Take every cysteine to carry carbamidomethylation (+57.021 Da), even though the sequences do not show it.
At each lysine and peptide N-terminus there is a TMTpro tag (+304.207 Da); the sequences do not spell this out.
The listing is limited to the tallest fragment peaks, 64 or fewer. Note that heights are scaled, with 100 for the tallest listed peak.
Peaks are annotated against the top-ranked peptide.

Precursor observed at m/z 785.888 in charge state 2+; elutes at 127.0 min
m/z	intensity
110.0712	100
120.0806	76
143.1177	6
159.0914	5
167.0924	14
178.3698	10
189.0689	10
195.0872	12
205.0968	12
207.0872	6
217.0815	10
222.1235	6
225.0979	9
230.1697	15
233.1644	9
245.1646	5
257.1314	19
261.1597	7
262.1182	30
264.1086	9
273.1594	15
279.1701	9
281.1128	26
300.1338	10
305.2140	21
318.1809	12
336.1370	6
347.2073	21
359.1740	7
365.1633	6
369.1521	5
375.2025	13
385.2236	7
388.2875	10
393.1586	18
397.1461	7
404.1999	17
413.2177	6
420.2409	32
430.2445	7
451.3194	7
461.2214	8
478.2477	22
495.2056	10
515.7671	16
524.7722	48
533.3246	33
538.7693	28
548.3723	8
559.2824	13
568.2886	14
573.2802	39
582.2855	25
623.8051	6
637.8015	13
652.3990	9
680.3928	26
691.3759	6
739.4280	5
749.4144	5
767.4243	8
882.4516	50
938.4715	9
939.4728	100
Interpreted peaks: y2 +FL 279.1701, b1 +D 420.2409, b2 +L 533.3246, b3 +F 680.3928, b4 +S 767.4243, b5 +D 882.4516, b6 +G 939.4728, b7^2 +H 538.7693, b8^2 +S 582.2855, y2-H2O 261.1597, b4-H2O 749.4144, b8-H2O^2 573.2802, b9-H2O^2 637.8015, a3 652.3990, a4 739.4280, internal GH-CO 167.0924, internal GH 195.0872, internal HS-H2O 207.0872, internal SE 217.0815, internal HS 225.0979, internal SDGH 397.1461, imm(H) 110.0712, imm(F) 120.0806, intact tag 305.2140
Ranking: {"DLFSDGHSEFL": "secure, 99%"}
Modifications: only the fixed ones | Molecular formula: C65[13C]7H104N14[15N]2O23 | Bond coverage: 9 of 10 | Source protein: Protein disulfide-isomerase A3 (Pdia3, P27773) | Position in protein: 162-172 | Observed mass: 1569.761 Da | Order taken from the database: F10-L11

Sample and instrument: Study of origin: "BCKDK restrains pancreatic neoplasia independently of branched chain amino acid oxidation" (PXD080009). Organism(s): Mus musculus. Digestion was done with trypsin. Recorded with HCD fragmentation (instrument: Orbitrap Fusion Lumos).